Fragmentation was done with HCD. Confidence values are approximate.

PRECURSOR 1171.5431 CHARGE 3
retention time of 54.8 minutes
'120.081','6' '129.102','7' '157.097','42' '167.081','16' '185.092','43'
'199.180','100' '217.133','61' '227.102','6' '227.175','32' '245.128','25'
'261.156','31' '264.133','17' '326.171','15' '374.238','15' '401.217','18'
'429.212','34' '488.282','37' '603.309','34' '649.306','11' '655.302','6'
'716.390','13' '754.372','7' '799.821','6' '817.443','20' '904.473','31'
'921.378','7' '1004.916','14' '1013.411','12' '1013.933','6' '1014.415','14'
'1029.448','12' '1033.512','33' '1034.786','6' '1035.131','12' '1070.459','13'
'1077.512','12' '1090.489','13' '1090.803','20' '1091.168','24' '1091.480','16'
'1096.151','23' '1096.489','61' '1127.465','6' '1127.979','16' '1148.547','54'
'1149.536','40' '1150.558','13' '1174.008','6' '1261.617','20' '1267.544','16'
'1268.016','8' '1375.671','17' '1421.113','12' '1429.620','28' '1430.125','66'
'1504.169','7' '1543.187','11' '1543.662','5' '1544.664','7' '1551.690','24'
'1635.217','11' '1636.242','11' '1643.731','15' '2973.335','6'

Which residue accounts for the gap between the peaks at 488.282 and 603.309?
The two peaks differ by 115.027; this matches aspartate (D), residue mass 115.027.

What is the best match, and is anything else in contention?
LIPSPFPEVWHTMDDNEENLDESTIDNLNK [almost certain]

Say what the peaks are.
261.156 = y2, 374.238 = y3, 488.282 = y4, 603.309 = y5, 716.390 = y6, 817.443 = y7, 904.473 = y8, 1033.512 = y9, 1148.547 = y10, 1261.617 = y11, 1375.671 = y12, 1174.008 = y20^2+, 1429.620 = y24^2+, 1551.690 = y26^2+, 1643.731 = y28^2+, 1096.151 = y28^3+, 227.175 = b2, 129.102 = y1-H2O, 1096.489 = y19-H2O^2+, 1421.113 = y24-NH3^2+, 1543.187 = y26-NH3^2+, 1635.217 = y28-NH3^2+, 1504.169 = b26-H2O^2+, 199.180 = a2, 157.097 = int(PS-CO), 167.081 = int(PS-H2O), 185.092 = int(PS), 217.133 = int(PF-CO), 227.102 = int(PE), 245.128 = int(PF), 326.171 = int(PEV), 429.212 = int(PSPF), 649.306 = int(PEVWH), 120.081 = immonium F, 1430.125 = y24^2+ isotope